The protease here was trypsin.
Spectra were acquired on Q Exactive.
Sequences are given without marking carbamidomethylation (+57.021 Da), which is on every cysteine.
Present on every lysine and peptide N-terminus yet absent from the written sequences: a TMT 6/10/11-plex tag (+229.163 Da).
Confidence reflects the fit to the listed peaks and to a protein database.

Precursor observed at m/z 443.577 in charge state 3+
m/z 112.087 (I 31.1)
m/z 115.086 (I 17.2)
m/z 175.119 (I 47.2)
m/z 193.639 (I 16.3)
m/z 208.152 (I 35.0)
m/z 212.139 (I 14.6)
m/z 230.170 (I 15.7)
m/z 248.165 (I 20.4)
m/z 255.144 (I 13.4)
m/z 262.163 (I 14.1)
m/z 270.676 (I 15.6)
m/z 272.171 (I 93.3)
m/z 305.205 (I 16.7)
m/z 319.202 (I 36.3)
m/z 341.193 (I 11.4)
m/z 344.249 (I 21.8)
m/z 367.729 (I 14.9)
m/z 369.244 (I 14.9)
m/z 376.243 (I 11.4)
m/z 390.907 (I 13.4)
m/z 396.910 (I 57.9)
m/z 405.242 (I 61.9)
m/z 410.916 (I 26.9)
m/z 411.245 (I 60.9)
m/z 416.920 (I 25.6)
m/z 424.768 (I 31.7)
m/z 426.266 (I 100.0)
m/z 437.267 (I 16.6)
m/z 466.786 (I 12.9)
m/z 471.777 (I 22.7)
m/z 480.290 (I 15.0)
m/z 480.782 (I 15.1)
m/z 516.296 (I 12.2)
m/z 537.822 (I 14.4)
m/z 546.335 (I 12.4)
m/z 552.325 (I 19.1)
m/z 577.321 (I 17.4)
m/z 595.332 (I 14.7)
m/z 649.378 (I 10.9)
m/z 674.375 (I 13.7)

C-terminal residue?
R (arginine).

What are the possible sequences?
RGPPPPRS[+79.9663]R
Estimated confidence: high, 99%

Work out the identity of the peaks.
imm(R-NH3) at 112.087, y1 at 175.119, b1^2 at 193.639, tag ion at 230.170, b3-NH3^2 at 262.163, b3^2 at 270.676, b4^2 at 319.202, b5^2 at 367.729, prec-H3PO4^3 at 410.916, b2-NH3 at 426.266

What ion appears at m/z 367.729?
m/z 367.729 is identified as b5^2, representing the first 5 residues (RGPPP), charge 2+.